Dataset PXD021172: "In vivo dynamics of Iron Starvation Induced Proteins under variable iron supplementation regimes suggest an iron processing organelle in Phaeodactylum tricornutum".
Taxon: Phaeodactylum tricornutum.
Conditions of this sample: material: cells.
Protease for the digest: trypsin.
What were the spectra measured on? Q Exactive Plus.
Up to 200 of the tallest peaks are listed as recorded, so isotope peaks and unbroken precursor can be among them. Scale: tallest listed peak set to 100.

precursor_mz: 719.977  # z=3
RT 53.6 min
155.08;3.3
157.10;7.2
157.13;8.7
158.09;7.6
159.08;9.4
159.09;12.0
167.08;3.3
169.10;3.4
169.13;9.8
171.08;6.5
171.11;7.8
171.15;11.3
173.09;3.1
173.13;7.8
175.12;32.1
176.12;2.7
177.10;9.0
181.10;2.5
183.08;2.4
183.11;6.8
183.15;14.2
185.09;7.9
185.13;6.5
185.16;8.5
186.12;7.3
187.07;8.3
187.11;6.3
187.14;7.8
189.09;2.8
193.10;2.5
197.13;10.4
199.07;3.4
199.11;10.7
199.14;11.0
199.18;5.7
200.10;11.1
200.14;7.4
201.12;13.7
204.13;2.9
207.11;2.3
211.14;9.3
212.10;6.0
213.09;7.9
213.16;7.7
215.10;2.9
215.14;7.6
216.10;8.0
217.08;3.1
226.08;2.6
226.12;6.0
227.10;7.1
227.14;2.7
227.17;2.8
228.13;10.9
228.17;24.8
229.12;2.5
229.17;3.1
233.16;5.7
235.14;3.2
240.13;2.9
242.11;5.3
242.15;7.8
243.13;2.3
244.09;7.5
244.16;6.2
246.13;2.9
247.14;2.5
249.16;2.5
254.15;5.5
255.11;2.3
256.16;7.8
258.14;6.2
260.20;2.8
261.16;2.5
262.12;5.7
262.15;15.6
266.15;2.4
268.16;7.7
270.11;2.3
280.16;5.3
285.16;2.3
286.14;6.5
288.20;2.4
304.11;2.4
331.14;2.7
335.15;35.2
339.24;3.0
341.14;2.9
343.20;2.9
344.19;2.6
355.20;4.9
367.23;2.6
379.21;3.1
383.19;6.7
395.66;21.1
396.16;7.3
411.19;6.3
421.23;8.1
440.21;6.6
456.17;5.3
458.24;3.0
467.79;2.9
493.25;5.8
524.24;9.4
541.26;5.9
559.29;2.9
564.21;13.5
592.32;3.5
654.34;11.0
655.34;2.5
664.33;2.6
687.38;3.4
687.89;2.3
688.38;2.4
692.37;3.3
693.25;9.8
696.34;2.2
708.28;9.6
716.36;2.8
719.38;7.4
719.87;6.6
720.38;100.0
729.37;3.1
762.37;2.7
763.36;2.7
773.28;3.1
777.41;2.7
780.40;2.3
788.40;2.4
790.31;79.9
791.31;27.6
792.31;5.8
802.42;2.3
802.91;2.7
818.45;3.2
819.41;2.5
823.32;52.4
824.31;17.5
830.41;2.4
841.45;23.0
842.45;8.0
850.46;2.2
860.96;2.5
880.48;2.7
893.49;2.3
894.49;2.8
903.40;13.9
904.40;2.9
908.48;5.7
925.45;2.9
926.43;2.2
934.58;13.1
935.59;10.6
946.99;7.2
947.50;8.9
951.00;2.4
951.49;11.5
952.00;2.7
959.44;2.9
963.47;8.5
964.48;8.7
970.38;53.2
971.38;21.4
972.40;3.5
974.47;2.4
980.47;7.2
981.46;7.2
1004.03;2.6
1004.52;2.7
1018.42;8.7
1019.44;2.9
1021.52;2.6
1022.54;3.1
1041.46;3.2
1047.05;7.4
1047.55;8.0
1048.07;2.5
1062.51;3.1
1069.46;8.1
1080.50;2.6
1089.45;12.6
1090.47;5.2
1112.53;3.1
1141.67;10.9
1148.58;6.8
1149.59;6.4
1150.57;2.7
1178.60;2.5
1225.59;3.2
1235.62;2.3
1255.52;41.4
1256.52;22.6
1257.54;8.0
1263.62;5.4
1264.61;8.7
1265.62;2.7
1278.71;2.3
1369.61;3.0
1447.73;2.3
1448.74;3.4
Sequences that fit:
  (cam)-DRTYDDFVADLPENDC(cam)R (long shot)
  D(cam)RTYDDFVADLPENDC(cam)R (long shot)
  DRTYD(cam)DFVADLPENDC(cam)R (long shot)
Labelled peaks (top candidate):
175.12 → y1
335.15 → y2
564.21 → y4
693.25 → y5
790.31 → y6
395.66 → y6++
903.40 → y7
1018.42 → y8
1089.45 → y9
708.28 → b5
823.32 → b6
970.38 → b7
1069.46 → b8
1255.52 → b10
158.09 → y1-NH3
217.08 → y3-NH3++
773.28 → y6-NH3
1041.46 → a8
286.14 → internal VAD
341.14 → internal PEN
456.17 → internal PEND
176.12 → y1 isotope
396.16 → y6++ isotope
791.31 → y6 isotope
792.31 → y6 2nd isotope
824.31 → b6 isotope
904.40 → y7 isotope
971.38 → b7 isotope
1256.52 → b10 isotope